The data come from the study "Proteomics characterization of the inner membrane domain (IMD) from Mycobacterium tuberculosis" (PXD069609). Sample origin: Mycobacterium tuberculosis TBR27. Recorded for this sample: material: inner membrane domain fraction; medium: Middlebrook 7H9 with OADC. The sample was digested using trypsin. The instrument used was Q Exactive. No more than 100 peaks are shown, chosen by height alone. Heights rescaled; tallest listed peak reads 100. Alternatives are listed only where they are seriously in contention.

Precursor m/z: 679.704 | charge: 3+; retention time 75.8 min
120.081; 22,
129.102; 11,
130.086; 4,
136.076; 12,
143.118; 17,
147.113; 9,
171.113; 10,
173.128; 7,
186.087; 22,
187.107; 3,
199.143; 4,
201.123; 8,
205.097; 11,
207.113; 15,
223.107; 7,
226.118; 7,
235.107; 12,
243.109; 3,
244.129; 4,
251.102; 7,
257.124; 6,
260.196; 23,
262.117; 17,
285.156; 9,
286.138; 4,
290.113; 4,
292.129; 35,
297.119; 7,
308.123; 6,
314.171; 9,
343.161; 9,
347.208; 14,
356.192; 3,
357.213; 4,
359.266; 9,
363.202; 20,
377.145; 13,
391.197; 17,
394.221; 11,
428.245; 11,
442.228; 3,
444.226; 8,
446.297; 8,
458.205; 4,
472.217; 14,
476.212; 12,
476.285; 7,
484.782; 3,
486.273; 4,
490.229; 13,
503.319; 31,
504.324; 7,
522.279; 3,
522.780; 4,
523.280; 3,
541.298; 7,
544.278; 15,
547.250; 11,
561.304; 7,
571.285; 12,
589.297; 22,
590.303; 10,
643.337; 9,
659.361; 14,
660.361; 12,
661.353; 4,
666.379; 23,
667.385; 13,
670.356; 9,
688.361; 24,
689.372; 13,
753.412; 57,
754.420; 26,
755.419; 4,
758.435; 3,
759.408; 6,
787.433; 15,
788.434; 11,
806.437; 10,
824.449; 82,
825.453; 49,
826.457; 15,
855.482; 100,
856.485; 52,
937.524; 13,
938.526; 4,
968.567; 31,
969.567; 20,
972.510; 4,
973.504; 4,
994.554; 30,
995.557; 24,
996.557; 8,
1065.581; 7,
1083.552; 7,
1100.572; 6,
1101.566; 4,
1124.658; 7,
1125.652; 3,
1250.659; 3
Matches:
1. FGGIDVVVANAGIASYGSVLK (0.99)
Mods: none; Chemical formula: C93H149N23O28; Backbone bonds with an ion: 17 of 20; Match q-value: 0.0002; Stretches of unproven order: F1-G2, I4-D5, A9-N10
Peak labels: y1 = 147.113 | y2 = 260.196 | y3 = 359.266 | y4 = 446.297 | y5 = 503.319 | y6 = 666.379 | y7 = 753.412 | y8 = 824.449 | y9 = 937.524 | y10 = 994.554 | y11 = 1065.581 | y13 = 1250.659 | b2 = 205.097 | b3 = 262.117 | b5 = 490.229 | b6 = 589.297 | b7 = 688.361 | b8 = 787.433 | b10 = 972.510 | b12 = 1100.572 | y1-H2O = 129.102 | y1-NH3 = 130.086 | y8-H2O = 806.437 | b5-H2O = 472.217 | b6-H2O = 571.285 | b7-H2O = 670.356 | b12-NH3 = 1083.552 | a6 = 561.304 | a7 = 660.361 | int GI-CO = 143.118 | int GI = 171.113 | int AN = 186.087 | int SV = 187.107 | int VV = 199.143 | int SY-CO = 223.107 | int GSV-H2O = 226.118 | int NAG = 243.109 | int GSV = 244.129 | int SY = 251.102 | int ANA = 257.124 | int VAN = 285.156 | int GID = 286.138 | int SYG-H2O = 290.113 | int SYG = 308.123 | int DVV = 314.171 | int GGID = 343.161 | int VANA = 356.192 | int GSVL = 357.213 | immonium F = 120.081 | immonium Y = 136.076 | y5 M+1 = 504.324 | b6 M+1 = 590.303 | y6 M+1 = 667.385 | b7 M+1 = 689.372 | y7 M+1 = 754.420 | y7 M+2 = 755.419 | b8 M+1 = 788.434 | y8 M+1 = 825.453 | y8 M+2 = 826.457 | y9 M+1 = 938.526 | b10 M+1 = 973.504 | y10 M+1 = 995.557 | y10 M+2 = 996.557 | b12 M+1 = 1101.566
Another precursor seems to contribute: SFGVLPVGGWALR [z=2] - b2 = 235.107 | b3 = 292.129 | b4 = 391.197 | y6 = 659.361 | y7 = 758.435 | y8 = 855.482 | y9 = 968.567 | y11 = 1124.658